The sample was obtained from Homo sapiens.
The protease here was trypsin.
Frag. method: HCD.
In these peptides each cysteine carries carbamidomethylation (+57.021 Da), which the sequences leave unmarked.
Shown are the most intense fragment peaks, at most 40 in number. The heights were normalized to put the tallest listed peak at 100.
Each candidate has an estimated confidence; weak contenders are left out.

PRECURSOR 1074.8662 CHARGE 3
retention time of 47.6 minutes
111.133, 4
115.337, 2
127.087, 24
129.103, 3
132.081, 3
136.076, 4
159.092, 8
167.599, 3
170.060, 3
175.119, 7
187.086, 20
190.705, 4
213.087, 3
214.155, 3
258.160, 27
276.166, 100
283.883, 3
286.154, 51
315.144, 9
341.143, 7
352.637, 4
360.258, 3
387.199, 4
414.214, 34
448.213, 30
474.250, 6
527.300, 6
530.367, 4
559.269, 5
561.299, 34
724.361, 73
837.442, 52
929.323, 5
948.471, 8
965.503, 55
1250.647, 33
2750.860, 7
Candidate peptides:
#1 SLGVAAEGLPDQYADGEAARVWQLYIGDTR picked at isotope +1 (good)
Monoisotopic mass: 3220.5789 Da
Matched intensity: 84%
Backbone bonds with an ion: 8 of 29
From protein: Glycine N-methyltransferase (GNMT, Q14749)
Protein positions: 10-39
Protein's organism: Homo sapiens
Precursor neutral mass: 3221.577 Da (M+1 peak)
Annotated peaks: 136.076 [imm. Y], 159.092 [imm. W], 175.119 [y1], 213.087 [PD internal], 258.160 [VW-28 internal], 276.166 [y2], 286.154 [VW internal], 315.144 [WQ internal], 341.143 [PDQ internal], 414.214 [VWQ internal], 448.213 [y4], 474.250 [y8-18(2+)], 527.300 [VWQL internal], 561.299 [y5], 724.361 [y6], 837.442 [y7], 948.471 [y8-17], 965.503 [y8], 1250.647 [y10]